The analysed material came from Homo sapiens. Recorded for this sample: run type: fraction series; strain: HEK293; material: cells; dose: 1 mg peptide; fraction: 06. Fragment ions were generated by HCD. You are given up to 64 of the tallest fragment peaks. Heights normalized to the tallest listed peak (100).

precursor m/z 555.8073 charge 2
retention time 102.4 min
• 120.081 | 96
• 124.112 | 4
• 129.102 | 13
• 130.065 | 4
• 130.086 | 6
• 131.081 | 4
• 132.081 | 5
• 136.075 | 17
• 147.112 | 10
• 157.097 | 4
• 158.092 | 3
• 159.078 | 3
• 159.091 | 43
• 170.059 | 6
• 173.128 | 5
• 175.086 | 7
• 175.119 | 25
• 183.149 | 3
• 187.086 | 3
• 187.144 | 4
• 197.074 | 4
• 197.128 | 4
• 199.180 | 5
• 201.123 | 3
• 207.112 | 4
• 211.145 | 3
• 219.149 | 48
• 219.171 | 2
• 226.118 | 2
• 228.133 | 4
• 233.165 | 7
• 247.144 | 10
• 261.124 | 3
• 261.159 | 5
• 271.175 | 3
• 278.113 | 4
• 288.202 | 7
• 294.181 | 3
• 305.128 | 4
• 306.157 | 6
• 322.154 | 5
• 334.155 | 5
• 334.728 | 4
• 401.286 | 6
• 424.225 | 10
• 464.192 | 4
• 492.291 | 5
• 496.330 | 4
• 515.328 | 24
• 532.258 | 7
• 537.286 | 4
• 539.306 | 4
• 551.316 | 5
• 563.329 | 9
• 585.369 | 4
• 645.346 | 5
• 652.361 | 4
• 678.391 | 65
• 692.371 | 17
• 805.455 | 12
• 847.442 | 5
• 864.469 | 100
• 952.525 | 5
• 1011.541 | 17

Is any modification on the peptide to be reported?
No, nothing to report.

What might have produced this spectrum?
VFWYNLLR, probability 0.99

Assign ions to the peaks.
864.469 (y6); 120.081 (immonium F); 678.391 (y5); 219.149 (a2); 159.091 (immonium W); 175.119 (y1); 515.328 (y4); 136.075 (immonium Y); 1011.541 (y7); 247.144 (b2); 424.225 (y6-NH3²⁺); 288.202 (y2); 401.286 (y3); 306.157 (internal FW-CO); 334.155 (internal FW); 847.442 (y6-NH3); 278.113 (internal YN); 464.192 (internal WYN); 228.133 (internal NL); 271.175 (y2-NH3); 158.092 (y1-NH3)

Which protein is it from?
Prolyl 4-hydroxylase subunit alpha-2 (P4HA2, O15460), residues 484 to 491.

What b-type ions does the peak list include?
b2.